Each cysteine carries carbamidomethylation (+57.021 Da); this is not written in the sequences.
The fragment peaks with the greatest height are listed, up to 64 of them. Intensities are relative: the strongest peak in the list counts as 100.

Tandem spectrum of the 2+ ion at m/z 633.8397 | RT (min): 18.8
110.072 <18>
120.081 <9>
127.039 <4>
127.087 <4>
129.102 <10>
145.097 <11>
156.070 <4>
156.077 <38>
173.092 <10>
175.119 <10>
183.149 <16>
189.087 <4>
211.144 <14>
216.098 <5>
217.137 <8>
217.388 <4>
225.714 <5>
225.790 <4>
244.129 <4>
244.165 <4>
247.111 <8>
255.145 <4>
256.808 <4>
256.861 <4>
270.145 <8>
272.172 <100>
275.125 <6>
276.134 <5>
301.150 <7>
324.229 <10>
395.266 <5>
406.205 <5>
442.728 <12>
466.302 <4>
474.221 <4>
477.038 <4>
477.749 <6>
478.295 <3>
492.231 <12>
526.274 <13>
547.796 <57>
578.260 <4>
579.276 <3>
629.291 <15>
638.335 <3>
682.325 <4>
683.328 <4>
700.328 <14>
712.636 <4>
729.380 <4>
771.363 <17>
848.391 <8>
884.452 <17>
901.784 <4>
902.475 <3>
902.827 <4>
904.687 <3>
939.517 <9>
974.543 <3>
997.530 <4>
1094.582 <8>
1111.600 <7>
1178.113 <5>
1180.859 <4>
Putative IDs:
1. TAPILAAHGAAHH [0.99]
PTMs: none; Molecular formula: C56H87N19O15; Intensity explained: 50%; Bonds covered: 9 of 12; Protein match: Coatomer subunit epsilon (A0A0F7SEH7); Position in protein: 211-223; Species: Phaffia rhodozyma; Specificity: one end was not made by the enzyme; Order taken from the database: T1-A2, G9-A11
Fragment assignments: 547.796 [y11^2], 156.077 [y1], 110.072 [H immonium], 884.452 [y9], 771.363 [y8], 183.149 [internal-PI-CO], 629.291 [y6], 211.144 [internal-PI], 700.328 [y7], 492.231 [y5], 442.728 [y9^2], 145.097 [a2], 324.229 [internal-PIL], 173.092 [b2], 270.145 [b3], 1094.582 [y11], 1111.600 [b12], 275.125 [y2-H2O], 395.266 [internal-APIL], 997.530 [y10], 466.302 [internal-PILAA], 974.543 [b11]

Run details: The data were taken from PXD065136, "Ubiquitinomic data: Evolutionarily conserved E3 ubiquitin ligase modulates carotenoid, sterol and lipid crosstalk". Organism of origin: Phaffia rhodozyma. Conditions of this sample: strain: CBS 6938; genotype: wild type; material: cells; time: 12 h culture; extract: K-ε-GG ubiquitin remnant peptide enrichment. Peptides were generated by digestion with trypsin. Measured on Q Exactive HF-X (HCD).